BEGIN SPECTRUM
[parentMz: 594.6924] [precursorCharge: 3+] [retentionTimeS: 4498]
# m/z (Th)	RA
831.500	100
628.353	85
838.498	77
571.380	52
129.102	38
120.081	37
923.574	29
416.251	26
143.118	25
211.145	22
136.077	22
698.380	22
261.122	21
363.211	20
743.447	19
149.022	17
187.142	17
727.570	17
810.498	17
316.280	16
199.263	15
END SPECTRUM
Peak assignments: y5 (571.38) | y7 +PY (831.50) | y7^2+ (416.25) | b5 (628.35) | b6^2+ +P (363.21) | b7 +L (838.50) | y1-H2O (129.10) | a7 (810.50) | internal-PL (211.15) | internal-PY (261.12) | immonium F (120.08) | immonium Y (136.08)
Best match: (cam)-RFPVAPLIPYPLITK
Chance of being right: 30%
Observed mass: 1781.055 Da

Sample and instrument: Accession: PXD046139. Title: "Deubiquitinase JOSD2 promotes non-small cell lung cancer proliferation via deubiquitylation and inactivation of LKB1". The analysed material came from Homo sapiens. Recorded for this sample: material: cell lysate affinity pull-down. The enzyme used for digestion was trypsin. Mass spectrometer Q Exactive Plus, fragmentation HCD.